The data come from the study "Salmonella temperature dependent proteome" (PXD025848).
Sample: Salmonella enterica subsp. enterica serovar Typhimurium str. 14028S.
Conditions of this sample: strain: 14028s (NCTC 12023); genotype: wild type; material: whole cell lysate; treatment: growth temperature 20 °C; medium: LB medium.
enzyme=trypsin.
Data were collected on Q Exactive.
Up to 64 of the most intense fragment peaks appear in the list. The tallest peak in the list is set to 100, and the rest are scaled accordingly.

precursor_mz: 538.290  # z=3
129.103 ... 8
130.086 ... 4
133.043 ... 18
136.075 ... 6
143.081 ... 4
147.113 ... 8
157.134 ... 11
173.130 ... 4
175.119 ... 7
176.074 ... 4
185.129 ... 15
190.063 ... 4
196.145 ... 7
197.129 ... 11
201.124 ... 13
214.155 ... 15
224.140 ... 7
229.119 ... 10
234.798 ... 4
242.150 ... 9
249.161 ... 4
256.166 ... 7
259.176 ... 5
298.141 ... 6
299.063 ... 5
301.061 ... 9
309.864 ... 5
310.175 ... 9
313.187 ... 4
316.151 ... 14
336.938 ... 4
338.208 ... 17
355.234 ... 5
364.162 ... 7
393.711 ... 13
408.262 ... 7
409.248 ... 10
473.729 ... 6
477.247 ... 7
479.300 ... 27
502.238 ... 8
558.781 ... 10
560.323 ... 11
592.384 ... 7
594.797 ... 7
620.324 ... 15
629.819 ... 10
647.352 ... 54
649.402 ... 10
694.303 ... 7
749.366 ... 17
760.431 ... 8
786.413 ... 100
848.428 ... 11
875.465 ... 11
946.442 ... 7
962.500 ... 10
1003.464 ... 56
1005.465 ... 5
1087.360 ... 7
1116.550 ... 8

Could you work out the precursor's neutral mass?
By the relation M = (m/z − 1.00728) × 3, M is 1611.848 Da.

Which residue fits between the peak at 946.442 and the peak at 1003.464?
The gap comes to 57.022. The residue that fits is glycine (G), residue mass 57.021.

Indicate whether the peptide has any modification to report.
Yes (carbamidomethylation on C8).

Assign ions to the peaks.
147.113  y1
310.175  y2
560.323  y4
786.413  y6
393.711  y6++
946.442  y7
473.729  y7++
1003.464  y8
502.238  y8++
1116.550  y9
558.781  y9++
629.819  y11++
242.150  b2
355.234  b3
129.103  y1-H2O
130.086  y1-NH3
224.140  b2-H2O
338.208  b3-NH3
408.262  b4-H2O
409.248  b4-NH3
479.300  b5-H2O
592.384  b6-H2O
649.402  b7-H2O
214.155  a2
143.081  AA internal
157.134  LA-CO internal
185.129  LA internal
256.166  LAA internal
313.187  AALG internal
364.162  PEH internal
477.247  PEHL internal
133.043  C(cam) immonium
136.075  Y immonium

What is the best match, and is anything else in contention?
QLLAALGC[Carbamidomethyl]PEHLYK
Reliability: 0.99
Another precursor seems to contribute: ISDIPEFVR (2+), giving y1 175.119, b2 201.124, b3 316.151, y5 647.352, y6 760.431, y7 875.465, y8 962.500